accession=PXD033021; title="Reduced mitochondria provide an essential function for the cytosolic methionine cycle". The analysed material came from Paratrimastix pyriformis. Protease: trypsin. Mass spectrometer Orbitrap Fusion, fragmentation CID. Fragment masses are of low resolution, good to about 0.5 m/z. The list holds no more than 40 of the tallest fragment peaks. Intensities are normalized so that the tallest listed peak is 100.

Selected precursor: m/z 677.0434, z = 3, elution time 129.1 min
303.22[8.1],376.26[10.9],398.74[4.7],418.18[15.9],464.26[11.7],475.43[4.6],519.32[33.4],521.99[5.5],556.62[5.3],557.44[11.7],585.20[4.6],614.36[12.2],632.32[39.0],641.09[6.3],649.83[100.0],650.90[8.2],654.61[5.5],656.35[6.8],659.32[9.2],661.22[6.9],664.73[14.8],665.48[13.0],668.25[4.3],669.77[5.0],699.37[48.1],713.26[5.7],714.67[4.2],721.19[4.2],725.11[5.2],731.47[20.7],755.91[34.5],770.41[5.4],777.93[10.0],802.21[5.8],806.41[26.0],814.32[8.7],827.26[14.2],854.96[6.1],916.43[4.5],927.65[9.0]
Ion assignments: y2 +QR 303.22 | y3 +D 418.18 | y4 +T 519.32 | y5 +L 632.32 | y6 +V 731.47 | y8 +NA 916.43 | b3 +[+229.1629]-ELI 585.20 | b4 +A 656.35 | b6 +SA 814.32 | b7 +I 927.65 | b7^2 464.26 | b8^2 +D 521.99 | b11^2 +ANA 649.83 | b12^2 +V 699.37 | b13^2 +L 755.91 | b14^2 +T 806.41 | y15-H2O^2 770.41 | b11-H2O^2 641.09 | b15-H2O^2 854.96 | b9^2 or a3 557.44 | b10^2 or y5-H2O 614.36
ID: [+229.1629]-ELIASAIDANAVLTDQR [0.99]
Monoisotopic mass: 2028.1054 Da
Cleavages seen: 11 of 16
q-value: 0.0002
Protein match: E3 ubiquitin-protein ligase (PAPYR_3188, A0ABQ8UN07)
Protein positions: 610-626